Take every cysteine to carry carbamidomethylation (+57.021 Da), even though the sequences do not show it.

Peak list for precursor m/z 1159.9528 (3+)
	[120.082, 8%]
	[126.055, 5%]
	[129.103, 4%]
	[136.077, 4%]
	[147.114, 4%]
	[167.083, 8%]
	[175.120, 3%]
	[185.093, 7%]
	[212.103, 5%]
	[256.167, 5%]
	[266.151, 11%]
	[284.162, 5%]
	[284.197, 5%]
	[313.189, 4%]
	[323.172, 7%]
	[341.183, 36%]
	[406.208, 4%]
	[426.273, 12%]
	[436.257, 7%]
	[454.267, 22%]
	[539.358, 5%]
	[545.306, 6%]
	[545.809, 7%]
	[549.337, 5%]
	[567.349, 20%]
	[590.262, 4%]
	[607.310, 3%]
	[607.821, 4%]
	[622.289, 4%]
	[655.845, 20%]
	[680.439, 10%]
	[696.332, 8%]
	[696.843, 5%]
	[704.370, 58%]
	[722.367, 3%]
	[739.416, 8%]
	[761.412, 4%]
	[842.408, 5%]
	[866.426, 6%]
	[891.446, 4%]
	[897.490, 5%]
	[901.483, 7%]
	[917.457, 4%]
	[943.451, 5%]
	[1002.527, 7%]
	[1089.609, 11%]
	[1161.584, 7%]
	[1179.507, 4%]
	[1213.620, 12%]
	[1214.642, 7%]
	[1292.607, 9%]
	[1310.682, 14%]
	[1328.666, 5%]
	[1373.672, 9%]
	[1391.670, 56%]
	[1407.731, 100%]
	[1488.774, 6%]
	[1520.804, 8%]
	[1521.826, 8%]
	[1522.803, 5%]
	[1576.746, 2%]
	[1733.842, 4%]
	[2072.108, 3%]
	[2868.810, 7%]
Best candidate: WYVTGPGGVDM[Oxidation]LVPSVGLIIPPPNPLAVDLSCK 90%
PTMs: oxidation on M11 | Bond coverage: 11 of 32 | Protein match: Desmoplakin (DSP, P15924) | Residues: 493-525 | Taxon: Homo sapiens | Residues whose order the peaks leave open: W1-V9, D10-M11, P14-I19, P23-N24, P25-V28, D29-C32
Fragment ions: 147.11 = y1, 622.29 = y5, 1002.53 = y9, 1213.62 = y11, 607.31 = y11^2, 1310.68 = y12, 655.85 = y12^2, 1407.73 = y13, 704.37 = y13^2, 1520.80 = y14, 917.46 = b9, 1179.51 = b11, 1292.61 = b12, 1391.67 = b13, 129.10 = y1-H2O, 1373.67 = b13-H2O, 167.08 = int. PS-H2O, 185.09 = int. PS, 212.10 = int. PN, 266.15 = int. VPS-H2O, 284.16 = int. VPS, 284.20 = int. GLI, 341.18 = int. PSVG, 406.21 = int. PPPN, 454.27 = int. PSVGL, 567.35 = int. PSVGLI, 136.08 = immonium Y

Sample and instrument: The sample was sourced from Homo sapiens. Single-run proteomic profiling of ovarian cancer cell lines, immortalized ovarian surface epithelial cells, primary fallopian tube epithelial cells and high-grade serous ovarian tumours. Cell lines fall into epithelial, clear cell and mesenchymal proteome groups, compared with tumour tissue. Recorded for this sample: material: cell line; clinical group: cervical cancer; strain: ME180C13. Cleavage enzyme: trypsin. Which fragmentation method? HCD.